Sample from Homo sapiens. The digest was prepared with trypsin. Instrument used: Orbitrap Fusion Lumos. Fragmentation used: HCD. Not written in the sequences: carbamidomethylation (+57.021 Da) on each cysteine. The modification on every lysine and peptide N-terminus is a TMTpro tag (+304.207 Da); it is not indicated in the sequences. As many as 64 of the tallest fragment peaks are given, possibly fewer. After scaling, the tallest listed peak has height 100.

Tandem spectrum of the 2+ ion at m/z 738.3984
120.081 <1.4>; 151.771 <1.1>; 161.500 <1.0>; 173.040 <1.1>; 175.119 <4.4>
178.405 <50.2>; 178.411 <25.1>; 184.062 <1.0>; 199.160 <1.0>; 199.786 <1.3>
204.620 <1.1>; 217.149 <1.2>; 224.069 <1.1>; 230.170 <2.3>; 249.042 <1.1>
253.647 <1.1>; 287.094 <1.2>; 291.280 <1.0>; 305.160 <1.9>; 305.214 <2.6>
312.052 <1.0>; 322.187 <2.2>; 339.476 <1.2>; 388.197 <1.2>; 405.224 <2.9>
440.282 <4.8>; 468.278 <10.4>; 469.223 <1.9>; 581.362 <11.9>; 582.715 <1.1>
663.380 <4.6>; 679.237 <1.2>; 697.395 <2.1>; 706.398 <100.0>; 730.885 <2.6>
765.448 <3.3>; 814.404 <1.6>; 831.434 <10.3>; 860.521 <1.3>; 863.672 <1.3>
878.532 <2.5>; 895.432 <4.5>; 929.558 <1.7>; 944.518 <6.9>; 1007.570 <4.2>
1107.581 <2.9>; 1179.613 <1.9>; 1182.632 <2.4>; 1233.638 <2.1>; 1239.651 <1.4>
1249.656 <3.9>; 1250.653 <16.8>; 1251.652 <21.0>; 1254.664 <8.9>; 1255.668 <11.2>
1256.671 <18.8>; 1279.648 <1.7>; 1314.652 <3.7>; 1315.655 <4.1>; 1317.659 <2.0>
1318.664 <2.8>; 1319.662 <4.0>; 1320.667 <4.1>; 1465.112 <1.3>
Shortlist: {"YLPSLEM[Oxidation]FR": "90%"}
PTMs: oxidation on M7
Molecular formula: C62[13C]7H107N13[15N]2O18S
Monoisotopic mass: 1474.7815 Da
Precursor mass error: +0.5 ppm
Intensity explained: 44%
Cleavages seen: 7 of 8
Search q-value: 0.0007
From protein: Zinc finger and SCAN domain-containing protein 21 (ZSCAN21, Q9Y5A6)
Location: 37-45
Organism: Homo sapiens
Residues whose order the peaks leave open: P3-S4
Peak labels:
175.119  y1
322.187  y2
469.223  y3
895.432  y7
468.278  b1
581.362  b2
765.448  b4
878.532  b5
1007.570  b6
305.160  y2-NH3
405.224  y3-CH4SO
831.434  y7-CH4SO
944.518  y8-CH4SO
860.521  b5-H2O
440.282  a1
706.398  prec-CH4SO(2+)
120.081  immonium F
305.214  whole tag